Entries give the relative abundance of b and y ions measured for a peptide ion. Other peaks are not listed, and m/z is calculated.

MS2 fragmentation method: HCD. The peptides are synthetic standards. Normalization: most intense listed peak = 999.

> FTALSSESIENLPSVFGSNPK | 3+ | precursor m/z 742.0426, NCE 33
147.113[111] "y1"
244.166[129] "y2"
249.123[73] "b2"
320.160[90] "b3"
358.208[146] "y3"
445.241[62] "y4"
466.745[241] "y9++"
502.262[222] "y5"
520.277[73] "b5"
523.287[46] "y10++"
649.330[362] "y6"
736.351[34] "b7"
748.399[117] "y7"
823.383[39] "b8"
835.431[253] "y8"
932.484[999] "y9"
1045.568[55] "y10"
1065.510[48] "b10"
1179.553[78] "b11"
1292.637[84] "b12"

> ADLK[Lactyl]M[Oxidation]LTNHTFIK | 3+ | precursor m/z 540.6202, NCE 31
147.113[999] "y1"
187.071[789] "b2"
204.136[37] "y3++"
260.197[365] "y2"
300.155[269] "b3"
323.190[146] "y5++"
380.211[86] "y6++"
407.265[199] "y3"
430.735[125] "y7++"
487.277[297] "y8++"
500.271[127] "b4"
508.313[269] "y4"
560.795[668] "y9++"
607.298[35] "b10++"
645.372[270] "y5"
647.307[112] "b5"
660.853[860] "y10++"
680.832[13] "b11++"
717.395[297] "y11++"
759.415[224] "y6"
760.391[43] "b6"
774.908[143] "y12++"
860.462[433] "y7"
973.547[321] "y8"
1120.582[109] "y9"
1213.588[8] "b10"
1320.698[6] "y10"

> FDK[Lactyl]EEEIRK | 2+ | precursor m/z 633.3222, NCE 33
147.113[160] "y1"
263.103[154] "b2"
303.214[236] "y2"
416.298[257] "y3"
463.219[405] "b3"
502.275[712] "y7++"
545.341[210] "y4"
559.788[360] "y8++"
592.261[64] "b4"
674.383[669] "y5"
803.426[999] "y6"
1003.542[572] "y7"
1118.569[447] "y8"

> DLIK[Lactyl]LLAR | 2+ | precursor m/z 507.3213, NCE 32
175.119[187] "y1"
229.118[599] "b2"
246.156[253] "y2"
342.202[108] "b3"
359.240[266] "y3"
393.266[113] "y6++"
449.808[18] "y7++"
472.324[745] "y4"
542.318[73] "b4"
655.403[49] "b5"
672.440[999] "y5"
768.487[14] "b6"
785.524[532] "y6"

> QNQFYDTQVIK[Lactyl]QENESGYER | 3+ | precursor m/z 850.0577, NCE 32
175.119[416] "y1"
243.109[286] "b2"
304.162[245] "y2"
371.167[294] "b3"
427.686[11] "y7++"
467.225[130] "y3"
492.207[9] "y8++"
518.236[198] "b4"
524.246[404] "y4"
556.236[54] "y9++"
611.278[573] "y5"
656.294[162] "y10++"
681.299[231] "b5"
712.836[7] "y11++"
740.321[315] "y6"
796.326[119] "b6"
847.905[5] "b13++"
854.364[675] "y7"
897.374[123] "b7"
983.406[706] "y8"
1025.432[342] "b8"
1041.474[25] "b17++"
1089.503[5] "y17++"
1111.465[999] "y9"
1124.501[222] "b9"
1237.585[115] "b10"
1311.581[693] "y10"
1424.665[310] "y11"
1437.701[34] "b11"
1523.734[85] "y12"

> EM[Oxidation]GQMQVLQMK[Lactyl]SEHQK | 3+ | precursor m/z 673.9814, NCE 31
138.089[27] "y2++"
147.113[981] "y1"
275.171[277] "y2"
277.085[187] "b2"
314.656[84] "y5++"
412.230[364] "y3"
462.165[92] "b4"
541.273[142] "y4"
544.264[453] "y8++"
593.206[126] "b5"
600.806[350] "y9++"
628.305[999] "y5"
650.340[182] "y10++"
714.369[180] "y11++"
721.264[278] "b6"
779.889[340] "y12++"
820.333[100] "b7"
828.421[690] "y6"
872.429[580] "y14++"
959.461[774] "y7"
1087.520[391] "y8"
1200.604[656] "y9"
1299.673[135] "y10"
1427.731[50] "y11"
1608.707[6] "b13"